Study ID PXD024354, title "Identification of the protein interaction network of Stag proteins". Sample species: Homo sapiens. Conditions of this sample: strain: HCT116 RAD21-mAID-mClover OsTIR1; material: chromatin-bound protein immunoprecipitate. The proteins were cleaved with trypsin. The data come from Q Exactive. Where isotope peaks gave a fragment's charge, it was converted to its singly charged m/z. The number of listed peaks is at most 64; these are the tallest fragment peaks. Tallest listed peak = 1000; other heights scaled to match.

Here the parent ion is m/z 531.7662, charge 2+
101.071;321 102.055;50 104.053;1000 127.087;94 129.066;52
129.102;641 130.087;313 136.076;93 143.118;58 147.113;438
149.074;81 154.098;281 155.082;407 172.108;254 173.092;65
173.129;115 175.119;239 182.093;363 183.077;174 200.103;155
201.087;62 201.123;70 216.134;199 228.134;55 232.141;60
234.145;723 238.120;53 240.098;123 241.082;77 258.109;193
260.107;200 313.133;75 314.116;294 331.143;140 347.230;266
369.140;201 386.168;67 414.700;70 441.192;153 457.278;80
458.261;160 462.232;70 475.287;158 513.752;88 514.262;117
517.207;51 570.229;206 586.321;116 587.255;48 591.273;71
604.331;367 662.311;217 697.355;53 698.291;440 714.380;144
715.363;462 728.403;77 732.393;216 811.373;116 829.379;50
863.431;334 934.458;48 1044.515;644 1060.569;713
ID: QAMQEQLSK (prob. 99%)
Modified residues: none
Mass error: +0.3 ppm
Cleavages seen: 8 of 8
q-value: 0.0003
Source protein: U3 small nucleolar RNA-associated protein 14 homolog A (UTP14A, Q9BVJ6)
Location: 321-329
Neutral mass: 1061.518 Da
Order not shown by the fragments: none
Peak assignments: y1 = 147.113, y2 = 234.145, y3 = 347.230, y4 = 475.287, y5 = 604.331, y6 = 732.393, y7 = 863.431, y8 = 934.458, b2 = 200.103, b3 = 331.143, b7 = 829.379, y1-H2O = 129.102, y1-NH3 = 130.087, y2-H2O = 216.134, y4-H2O = 457.278, y4-NH3 = 458.261, y5-H2O = 586.321, y6-H2O = 714.380, y6-NH3 = 715.363, b2-H2O = 182.093, b2-NH3 = 183.077, b3-H2O = 313.133, b3-NH3 = 314.116, b4-H2O = 441.192, b5-H2O = 570.229, b6-H2O = 698.291, b7-H2O = 811.373, a1 = 101.071, a2 = 172.108, int LS-CO = 173.129, int LS = 201.123, int QE-H2O = 240.098, int QE = 258.109, int MQ = 260.107, int QEQ = 386.168, int MQEQ = 517.207, immonium E = 102.055, immonium M = 104.053